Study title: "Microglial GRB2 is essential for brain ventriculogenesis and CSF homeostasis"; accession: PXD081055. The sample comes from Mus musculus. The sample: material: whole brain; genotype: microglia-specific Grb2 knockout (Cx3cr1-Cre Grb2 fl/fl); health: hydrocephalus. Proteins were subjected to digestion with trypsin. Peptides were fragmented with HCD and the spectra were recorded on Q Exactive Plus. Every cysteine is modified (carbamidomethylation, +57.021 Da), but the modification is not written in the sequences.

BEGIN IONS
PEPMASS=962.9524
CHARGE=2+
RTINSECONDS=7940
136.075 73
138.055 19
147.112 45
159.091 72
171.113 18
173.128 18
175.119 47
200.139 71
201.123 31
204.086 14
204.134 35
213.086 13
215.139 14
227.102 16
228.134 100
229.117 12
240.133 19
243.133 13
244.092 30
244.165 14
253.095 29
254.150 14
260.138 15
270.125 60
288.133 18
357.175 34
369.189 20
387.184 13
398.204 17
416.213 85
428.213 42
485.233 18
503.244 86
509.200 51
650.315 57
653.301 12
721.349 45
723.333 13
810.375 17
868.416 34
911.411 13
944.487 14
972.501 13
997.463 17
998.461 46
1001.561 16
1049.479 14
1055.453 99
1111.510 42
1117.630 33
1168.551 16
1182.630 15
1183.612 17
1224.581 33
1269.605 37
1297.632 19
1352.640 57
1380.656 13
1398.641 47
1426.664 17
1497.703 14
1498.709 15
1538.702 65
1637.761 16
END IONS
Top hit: WTVGEGALNEFAFSPDGK
Reliability: fairly high, 90%
Close rivals: none close
Mods: none
Elemental formula: C88H125N21O28
Monoisotopic mass: 1923.9003 Da
Precursor error: -5.2 ppm
Matched intensity: 60%
Residues whose order the peaks leave open: W1-T2, G4-E5, G6-A7, P15-D16
Peak labels: 147.11 -> y1, 159.09 -> imm(W), 173.13 -> internal TV-CO, 200.14 -> internal LN-CO, 201.12 -> internal TV, 204.13 -> y2, 213.09 -> internal PD, 228.13 -> internal LN, 244.09 -> internal NE, 260.14 -> a2, 270.13 -> b2-H2O, 288.13 -> b2, 357.18 -> internal LNE, 369.19 -> b3-H2O, 387.18 -> internal TVGE, 398.20 -> y4-H2O, 416.21 -> y4, 428.21 -> internal ALNE, 485.23 -> y5-H2O, 503.24 -> y5, 650.32 -> y6, 721.35 -> y7, 810.38 -> y16-H2O²⁺, 868.42 -> y8, 911.41 -> b9-NH3, 997.46 -> y9, 1111.51 -> y10, 1224.58 -> y11, 1352.64 -> y13, 1538.70 -> y15, 1637.76 -> y16